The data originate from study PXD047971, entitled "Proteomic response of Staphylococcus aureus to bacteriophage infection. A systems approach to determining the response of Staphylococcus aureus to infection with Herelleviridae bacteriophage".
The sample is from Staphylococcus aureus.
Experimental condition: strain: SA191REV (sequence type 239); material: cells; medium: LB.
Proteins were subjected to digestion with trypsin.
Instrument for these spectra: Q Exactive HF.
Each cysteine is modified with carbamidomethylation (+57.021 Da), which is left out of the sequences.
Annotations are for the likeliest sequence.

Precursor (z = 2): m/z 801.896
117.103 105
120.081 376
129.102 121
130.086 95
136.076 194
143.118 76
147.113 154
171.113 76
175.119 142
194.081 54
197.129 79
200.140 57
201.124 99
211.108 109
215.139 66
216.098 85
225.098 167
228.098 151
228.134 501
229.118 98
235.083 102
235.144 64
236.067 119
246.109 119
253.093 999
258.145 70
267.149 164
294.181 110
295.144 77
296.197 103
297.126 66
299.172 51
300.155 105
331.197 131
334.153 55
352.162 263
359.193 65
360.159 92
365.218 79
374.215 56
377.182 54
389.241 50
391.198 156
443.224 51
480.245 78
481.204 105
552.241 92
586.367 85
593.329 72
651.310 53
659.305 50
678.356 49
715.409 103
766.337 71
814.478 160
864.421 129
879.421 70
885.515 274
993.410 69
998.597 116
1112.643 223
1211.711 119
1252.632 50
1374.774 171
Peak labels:
120.081  imm F
129.102  y(1)-H2O
130.086  y(1)-NH3
147.113  y(1)
225.098  a(2)
235.083  b(2)-H2O
253.093  b(2)
294.181  y(2)
300.155  int(VEA)
334.153  b(3)-H2O
352.162  b(3)
360.159  int(DIM)
365.218  y(3)
480.245  y(4)
481.204  b(4)
552.241  b(5)
593.329  y(5)
651.310  b(6)
766.337  b(7)
879.421  b(8)
Plausible peptides:
#1 DHVEAVDIMLDAFK (99%)
PTMs: none
Elemental formula: C71H111N17O23S
Matched intensity: 40%
Bond coverage: 12 of 13
Organism: Staphylococcus aureus
Measured neutral mass: 1601.777 Da